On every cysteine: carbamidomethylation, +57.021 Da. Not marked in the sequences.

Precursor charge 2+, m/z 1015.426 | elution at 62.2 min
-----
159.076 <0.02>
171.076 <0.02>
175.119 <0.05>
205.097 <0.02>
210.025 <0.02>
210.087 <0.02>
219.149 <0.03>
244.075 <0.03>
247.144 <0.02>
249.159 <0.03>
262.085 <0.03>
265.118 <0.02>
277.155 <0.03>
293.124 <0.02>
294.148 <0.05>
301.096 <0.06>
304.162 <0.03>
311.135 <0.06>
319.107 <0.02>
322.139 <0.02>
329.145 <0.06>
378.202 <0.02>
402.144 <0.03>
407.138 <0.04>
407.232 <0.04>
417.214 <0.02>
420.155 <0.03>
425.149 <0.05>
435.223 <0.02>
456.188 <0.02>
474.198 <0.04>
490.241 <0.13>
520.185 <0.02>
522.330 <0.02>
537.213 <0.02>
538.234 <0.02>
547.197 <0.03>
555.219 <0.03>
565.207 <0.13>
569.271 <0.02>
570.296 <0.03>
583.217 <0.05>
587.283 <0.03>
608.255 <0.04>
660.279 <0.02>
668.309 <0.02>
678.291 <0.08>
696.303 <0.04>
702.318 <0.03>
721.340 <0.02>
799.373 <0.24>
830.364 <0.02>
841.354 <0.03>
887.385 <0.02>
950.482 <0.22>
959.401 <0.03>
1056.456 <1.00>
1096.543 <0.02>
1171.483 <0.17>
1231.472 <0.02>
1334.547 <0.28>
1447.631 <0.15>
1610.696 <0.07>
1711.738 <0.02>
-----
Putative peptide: GTCTYIYDPCPPDWER (prob. 0.99)
Mods: only the fixed ones
Monoisotopic mass: 2028.8346 Da
Cleavages seen: 13 of 15
Species: Porites lobata
Observed mass: 2028.837 Da
Residues the ladder does not order: G1-T2, P12-D13
Fragment annotation:
-----
159.076 <0.02> (b2)
171.076 <0.02> (?)
175.119 <0.05> (y1)
205.097 <0.02> (?)
210.025 <0.02> (?)
210.087 <0.02> (?)
219.149 <0.03> (?)
244.075 <0.03> (internal-TC-H2O)
247.144 <0.02> (?)
249.159 <0.03> (internal-YI-CO)
262.085 <0.03> (internal-TC)
265.118 <0.02> (internal-TY)
277.155 <0.03> (internal-YI)
293.124 <0.02> (?)
294.148 <0.05> (?)
301.096 <0.06> (b3-H2O)
304.162 <0.03> (y2)
311.135 <0.06> (?)
319.107 <0.02> (b3)
322.139 <0.02> (?)
329.145 <0.06> (?)
378.202 <0.02> (internal-TYI)
402.144 <0.03> (b4-H2O)
407.138 <0.04> (internal-CTY-H2O)
407.232 <0.04> (?)
417.214 <0.02> (?)
420.155 <0.03> (b4)
425.149 <0.05> (internal-CTY)
435.223 <0.02> (?)
456.188 <0.02> (?)
474.198 <0.04> (?)
490.241 <0.13> (y3)
520.185 <0.02> (?)
522.330 <0.02> (?)
537.213 <0.02> (?)
538.234 <0.02> (internal-CTYI)
547.197 <0.03> (?)
555.219 <0.03> (a5)
565.207 <0.13> (b5-H2O)
569.271 <0.02> (?)
570.296 <0.03> (?)
583.217 <0.05> (b5)
587.283 <0.03> (?)
608.255 <0.04> (?)
660.279 <0.02> (?)
668.309 <0.02> (a6)
678.291 <0.08> (b6-H2O)
696.303 <0.04> (b6)
702.318 <0.03> (y5)
721.340 <0.02> (?)
799.373 <0.24> (y6)
830.364 <0.02> (?)
841.354 <0.03> (b7-H2O)
887.385 <0.02> (?)
950.482 <0.22> (?)
959.401 <0.03> (y7)
1056.456 <1.00> (y8)
1096.543 <0.02> (?)
1171.483 <0.17> (y9)
1231.472 <0.02> (b10)
1334.547 <0.28> (y10)
1447.631 <0.15> (y11)
1610.696 <0.07> (y12)
1711.738 <0.02> (y13)
-----

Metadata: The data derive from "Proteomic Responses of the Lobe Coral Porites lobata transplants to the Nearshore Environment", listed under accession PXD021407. Sample from Porites lobata. Recorded for this sample: material: coral fragment; extract: host S9 post-mitochondrial protein fraction, tryptic digest. Digestion: trypsin. The fragmentation method was HCD, and the measurements were made on Q Exactive.